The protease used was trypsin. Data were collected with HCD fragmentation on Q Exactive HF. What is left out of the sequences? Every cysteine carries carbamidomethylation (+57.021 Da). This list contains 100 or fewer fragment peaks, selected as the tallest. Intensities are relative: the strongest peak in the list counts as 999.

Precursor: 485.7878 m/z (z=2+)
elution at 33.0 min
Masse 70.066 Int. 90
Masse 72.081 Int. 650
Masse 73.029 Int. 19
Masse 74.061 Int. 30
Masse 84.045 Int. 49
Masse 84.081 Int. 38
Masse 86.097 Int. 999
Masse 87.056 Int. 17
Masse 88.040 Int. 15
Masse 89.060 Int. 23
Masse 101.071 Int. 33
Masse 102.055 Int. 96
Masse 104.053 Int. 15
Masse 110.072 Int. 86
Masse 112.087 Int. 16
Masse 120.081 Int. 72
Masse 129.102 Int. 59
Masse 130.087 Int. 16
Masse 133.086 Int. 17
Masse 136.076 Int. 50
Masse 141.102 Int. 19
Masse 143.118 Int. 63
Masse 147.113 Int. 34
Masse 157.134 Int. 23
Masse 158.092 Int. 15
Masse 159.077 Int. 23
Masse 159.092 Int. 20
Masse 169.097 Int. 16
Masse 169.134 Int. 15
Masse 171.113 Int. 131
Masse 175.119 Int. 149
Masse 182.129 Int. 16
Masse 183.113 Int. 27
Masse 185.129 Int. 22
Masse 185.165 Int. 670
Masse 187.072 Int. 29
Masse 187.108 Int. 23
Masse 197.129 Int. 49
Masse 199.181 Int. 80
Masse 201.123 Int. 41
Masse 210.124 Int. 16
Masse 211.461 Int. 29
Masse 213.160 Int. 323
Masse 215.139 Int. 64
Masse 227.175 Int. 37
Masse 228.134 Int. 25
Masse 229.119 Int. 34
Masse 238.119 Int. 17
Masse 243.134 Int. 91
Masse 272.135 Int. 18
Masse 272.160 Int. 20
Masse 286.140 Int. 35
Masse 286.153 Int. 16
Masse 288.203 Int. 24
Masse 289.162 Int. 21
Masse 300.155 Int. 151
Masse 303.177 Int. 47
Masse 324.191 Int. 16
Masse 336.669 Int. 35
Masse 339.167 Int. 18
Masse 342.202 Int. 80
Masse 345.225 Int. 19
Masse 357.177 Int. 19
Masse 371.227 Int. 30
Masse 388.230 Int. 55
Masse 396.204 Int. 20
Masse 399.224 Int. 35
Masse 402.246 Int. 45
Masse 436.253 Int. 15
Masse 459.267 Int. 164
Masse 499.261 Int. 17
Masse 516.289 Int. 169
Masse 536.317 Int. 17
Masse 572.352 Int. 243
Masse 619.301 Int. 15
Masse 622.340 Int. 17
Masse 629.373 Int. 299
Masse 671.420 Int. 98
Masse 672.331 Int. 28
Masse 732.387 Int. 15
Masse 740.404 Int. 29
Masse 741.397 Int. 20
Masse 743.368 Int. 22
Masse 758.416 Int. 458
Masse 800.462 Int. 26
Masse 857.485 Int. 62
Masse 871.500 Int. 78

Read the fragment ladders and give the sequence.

The precursor has m/z 485.7878 and charge 2+, which gives a neutral mass of 969.561 Da.

y ladder, read from the C-terminal end, beginning with water plus a proton (19.018):
y1 175.119: +156.101 = R
y2 289.162: +114.043 = N
y3 388.230: +99.068 = V
y4 459.267: +71.037 = A
y5 572.352: +113.085 = L/I
y6 671.420: +99.068 = V
y7 800.462: +129.042 = E
y8 857.485: +57.023 = G
Subtracting the last y ion from MH+: 113.08 = L/I

From a start of one proton (1.007), the b ions read from the N-terminal end:
b2 171.113: +170.106 = perhaps A + V, or G + L/I (order unknown)
b3 300.155: +129.042 = E
b4 399.224: +99.069 = V

Matched to LGEVLAVNR, 969.561 Da calc. These steps cannot tell L from I.

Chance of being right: 99%
Assigned peaks: immonium V at 72.08, immonium E-18 at 84.05, immonium L/I at 86.10, immonium N at 87.06, immonium E at 102.06, immonium R-17 at 112.09, a2 at 143.12, int LA-28 at 157.13, y1-17 at 158.09, int GE-28 at 159.08, b2 at 171.11, y1 at 175.12, int LA at 185.13, int GE at 187.07, int EV-28 at 201.12, int EV at 229.12, y2-17 at 272.14, a3 at 272.16, int GEV at 286.14, y2 at 289.16, b3 at 300.16, a4 at 371.23, y3 at 388.23, b4 at 399.22, y4 at 459.27, y5 at 572.35, y6 at 671.42, y7 at 800.46, y8 at 857.49
Likely also present: VLELNVQR [z=2] - b2 at 213.16, y2 at 303.18, b3 at 342.20, y3 at 402.25, y4 at 516.29, y5 at 629.37, y6 at 758.42, y7 at 871.50